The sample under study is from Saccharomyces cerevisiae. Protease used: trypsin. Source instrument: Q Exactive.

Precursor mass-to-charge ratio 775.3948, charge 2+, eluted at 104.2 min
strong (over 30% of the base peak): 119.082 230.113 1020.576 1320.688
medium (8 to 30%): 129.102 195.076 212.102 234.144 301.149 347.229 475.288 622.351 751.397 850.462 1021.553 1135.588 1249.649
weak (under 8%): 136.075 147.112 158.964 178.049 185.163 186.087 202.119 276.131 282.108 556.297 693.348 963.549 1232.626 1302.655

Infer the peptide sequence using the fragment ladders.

The precursor has m/z 775.3948 and charge 2+, which gives a neutral mass of 1548.775 Da.

y series read C-terminus first; origin at water plus a proton (19.018):
y1 147.112: +128.094 = K
y2 234.144: +87.032 = S
y3 347.229: +113.085 = L/I
y4 475.288: +128.059 = Q
y5 622.351: +147.063 = F
y6 751.397: +129.046 = E
y7 850.462: +99.065 = V
y8 963.549: +113.087 = L/I
y9 1020.576: +57.027 = G
y10 1135.588: +115.012 = tentatively D
y11 1249.649: +114.061 = N
y12 1320.688: +71.039 = A
How far from the last y ion to MH+? 229.09 = possibly Q + T (order not shown)

b ions read from the N-terminal end; the starting point is a proton (1.007):
b2 230.113: +229.106 = possibly Q + T (order not shown)
b3 301.149: +71.036 = A

Together the steps give <gap 229.106>AN<gap 115.012>GLVEFQLSK, with each open stretch written as its mass. Any L could be I.

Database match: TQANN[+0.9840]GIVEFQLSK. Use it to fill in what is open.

229.106: TQ, 229.106 by calculation
115.012: N[+0.9840], 115.027 by calculation
Total: 1548.778 Da calculated, 1548.775 Da from the precursor.

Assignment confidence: probable
Interpreted peaks: 147.11 y1 | 234.14 y2 | 347.23 y3 | 475.29 y4 | 622.35 y5 | 751.40 y6 | 850.46 y7 | 963.55 y8 | 1020.58 y9 | 1135.59 y10 | 1249.65 y11 | 1320.69 y12 | 230.11 b2 | 301.15 b3 | 129.10 y1-18 | 1232.63 y11-17 | 1302.66 y12-18 | 212.10 b2-18 | 202.12 a2 | 186.09 int AN | 276.13 int FQ